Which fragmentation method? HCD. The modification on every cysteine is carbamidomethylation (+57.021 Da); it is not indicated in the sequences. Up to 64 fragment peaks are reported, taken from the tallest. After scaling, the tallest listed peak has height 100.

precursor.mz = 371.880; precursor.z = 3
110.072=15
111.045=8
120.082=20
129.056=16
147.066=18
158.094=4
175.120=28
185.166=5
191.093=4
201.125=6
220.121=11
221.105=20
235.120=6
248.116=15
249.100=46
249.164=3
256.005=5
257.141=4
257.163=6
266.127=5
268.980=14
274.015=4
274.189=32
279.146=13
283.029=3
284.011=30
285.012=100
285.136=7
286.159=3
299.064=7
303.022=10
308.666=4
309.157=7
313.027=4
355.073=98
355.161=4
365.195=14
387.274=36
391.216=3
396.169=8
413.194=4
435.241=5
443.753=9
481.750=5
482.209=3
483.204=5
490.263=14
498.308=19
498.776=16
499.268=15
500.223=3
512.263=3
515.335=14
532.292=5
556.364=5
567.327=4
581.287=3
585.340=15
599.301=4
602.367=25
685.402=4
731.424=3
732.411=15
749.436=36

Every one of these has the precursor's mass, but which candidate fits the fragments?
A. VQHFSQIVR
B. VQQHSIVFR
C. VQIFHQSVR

It is A, VQHFSQIVR.

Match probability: 99%
Assigned peaks:
175.120: y1
274.189: y2
387.274: y3
515.335: y4
602.367: y5
749.436: y6
443.753: y7^2+
365.195: b3
512.263: b4
599.301: b5
158.094: y1-NH3
257.163: y2-NH3
498.308: y4-NH3
585.340: y5-NH3
731.424: y6-H2O
732.411: y6-NH3
435.241: y7-NH3^2+
498.776: y8-H2O^2+
499.268: y8-NH3^2+
581.287: b5-H2O
413.194: internal QHF
110.072: imm. H
120.082: imm. F